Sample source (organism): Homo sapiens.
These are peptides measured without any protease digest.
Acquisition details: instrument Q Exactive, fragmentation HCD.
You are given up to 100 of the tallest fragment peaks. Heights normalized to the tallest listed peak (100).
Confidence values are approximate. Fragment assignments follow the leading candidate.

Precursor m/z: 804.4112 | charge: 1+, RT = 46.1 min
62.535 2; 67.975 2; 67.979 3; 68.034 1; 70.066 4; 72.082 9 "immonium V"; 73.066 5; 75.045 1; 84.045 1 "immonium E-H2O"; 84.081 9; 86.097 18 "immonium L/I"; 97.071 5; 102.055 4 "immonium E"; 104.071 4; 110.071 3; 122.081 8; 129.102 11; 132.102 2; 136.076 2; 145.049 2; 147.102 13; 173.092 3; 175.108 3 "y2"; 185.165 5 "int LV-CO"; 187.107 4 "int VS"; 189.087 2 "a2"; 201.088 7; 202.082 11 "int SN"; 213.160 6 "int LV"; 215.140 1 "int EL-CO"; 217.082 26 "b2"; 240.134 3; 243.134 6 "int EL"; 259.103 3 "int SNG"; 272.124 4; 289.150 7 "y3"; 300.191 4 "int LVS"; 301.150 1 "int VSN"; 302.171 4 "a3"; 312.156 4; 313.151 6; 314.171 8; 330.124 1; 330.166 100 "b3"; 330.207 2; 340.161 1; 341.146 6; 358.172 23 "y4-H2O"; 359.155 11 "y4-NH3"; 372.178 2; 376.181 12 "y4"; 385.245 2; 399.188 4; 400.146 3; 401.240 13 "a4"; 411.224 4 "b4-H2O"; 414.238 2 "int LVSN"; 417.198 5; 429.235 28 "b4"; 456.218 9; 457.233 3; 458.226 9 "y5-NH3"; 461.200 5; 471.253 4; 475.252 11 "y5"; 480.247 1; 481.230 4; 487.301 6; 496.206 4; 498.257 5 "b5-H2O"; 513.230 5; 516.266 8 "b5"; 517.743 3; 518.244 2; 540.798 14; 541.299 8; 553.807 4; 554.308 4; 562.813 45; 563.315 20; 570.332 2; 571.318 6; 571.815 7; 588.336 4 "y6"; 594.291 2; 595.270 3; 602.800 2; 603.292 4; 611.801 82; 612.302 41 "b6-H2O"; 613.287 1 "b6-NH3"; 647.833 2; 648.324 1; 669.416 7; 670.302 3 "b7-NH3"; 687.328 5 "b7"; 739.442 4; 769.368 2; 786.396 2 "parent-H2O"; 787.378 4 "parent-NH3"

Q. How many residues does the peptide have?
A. 8 amino acid residues.

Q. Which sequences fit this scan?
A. {"SELVSNGV": "99%"}

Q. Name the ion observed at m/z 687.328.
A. Peak at m/z 687.328, assigned b7: the first 7 residues (SELVSNG), charge 1+.

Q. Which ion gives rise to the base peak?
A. Assignment for m/z 330.166: b3, i.e. the first 3 residues (SEL), charge 1+.

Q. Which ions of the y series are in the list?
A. y2, y3, y4, y5 and y6.